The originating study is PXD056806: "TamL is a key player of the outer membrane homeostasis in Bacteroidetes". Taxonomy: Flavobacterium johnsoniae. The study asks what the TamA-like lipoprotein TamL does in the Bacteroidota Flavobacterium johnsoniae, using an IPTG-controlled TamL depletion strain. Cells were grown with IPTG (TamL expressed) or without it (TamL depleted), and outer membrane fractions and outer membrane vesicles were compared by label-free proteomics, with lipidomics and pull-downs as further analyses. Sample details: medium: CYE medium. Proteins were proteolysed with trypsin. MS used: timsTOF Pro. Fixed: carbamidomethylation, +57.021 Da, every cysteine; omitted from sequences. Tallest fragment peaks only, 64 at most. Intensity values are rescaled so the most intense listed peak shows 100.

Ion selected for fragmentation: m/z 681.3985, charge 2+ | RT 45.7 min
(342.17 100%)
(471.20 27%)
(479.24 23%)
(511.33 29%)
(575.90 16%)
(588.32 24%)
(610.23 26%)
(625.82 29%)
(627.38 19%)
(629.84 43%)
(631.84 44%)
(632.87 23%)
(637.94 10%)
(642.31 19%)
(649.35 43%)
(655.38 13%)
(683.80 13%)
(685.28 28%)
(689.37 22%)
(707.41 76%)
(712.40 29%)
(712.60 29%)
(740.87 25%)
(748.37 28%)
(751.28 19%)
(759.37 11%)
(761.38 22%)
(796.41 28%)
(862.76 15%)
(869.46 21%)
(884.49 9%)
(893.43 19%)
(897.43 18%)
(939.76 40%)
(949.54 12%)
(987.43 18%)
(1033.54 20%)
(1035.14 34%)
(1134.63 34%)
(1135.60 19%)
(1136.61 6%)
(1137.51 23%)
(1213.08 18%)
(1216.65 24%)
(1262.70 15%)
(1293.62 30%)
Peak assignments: 707.41 [y7], 949.54 [y9], 1134.63 [y11], 1262.70 [y12], 655.38 [b6], 712.40 [b7], 884.49 [b9], 796.41 [b8-NH3], 627.38 [a6]
Rank 1: VKNAEIGTAFLAK - very likely, 90%
Formula: C62H104N16O18 | Mass error: +8.1 ppm | Intensity explained: 20% | Cleavages seen: 6 of 12 | Source protein: Peptidyl-prolyl cis-trans isomerase (Fjoh_3911, A5FCZ3) | Taxon: Flavobacterium johnsoniae | Neutral mass: 1360.782 Da